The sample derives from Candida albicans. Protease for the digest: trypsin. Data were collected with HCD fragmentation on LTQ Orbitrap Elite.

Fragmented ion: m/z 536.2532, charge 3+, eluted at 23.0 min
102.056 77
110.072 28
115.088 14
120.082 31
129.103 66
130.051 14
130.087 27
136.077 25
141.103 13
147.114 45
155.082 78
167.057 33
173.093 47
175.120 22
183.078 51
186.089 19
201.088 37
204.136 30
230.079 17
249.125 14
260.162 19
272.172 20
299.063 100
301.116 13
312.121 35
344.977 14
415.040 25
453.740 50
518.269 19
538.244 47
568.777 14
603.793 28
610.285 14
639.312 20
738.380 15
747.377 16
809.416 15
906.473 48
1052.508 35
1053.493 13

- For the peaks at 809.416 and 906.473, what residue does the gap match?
  For a gap of 97.057, the match is proline (P), with residue mass 97.053.

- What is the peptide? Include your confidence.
  #1 EAEAANDPAKENYGK (99%)

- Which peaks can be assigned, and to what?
  a_1 at 102.056, y_1-H2O at 129.103, b_2-H2O at 183.078, y_8(2+) at 453.740, y_8 at 906.473, a_2 at 173.093, y_1 at 147.114, b_2 at 201.088, b_3-H2O at 312.121, y_2 at 204.136, y_11(2+) at 603.793, y_1-NH3 at 130.087, immonium Y at 136.077, y_12(2+) at 639.312, int. AN at 186.089, int. ND at 230.079, y_7 at 809.416, y_6 at 738.380, y_5 at 610.285, int. AND at 301.116

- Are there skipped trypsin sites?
  1 left uncut: after K10.

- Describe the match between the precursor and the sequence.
  Taking 536.2496 as the calculated m/z, the error equals +6.6 ppm.

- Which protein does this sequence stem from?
  Aspartate--tRNA ligase, cytoplasmic (DPS1-1, Q59UF7), residues 83 to 97.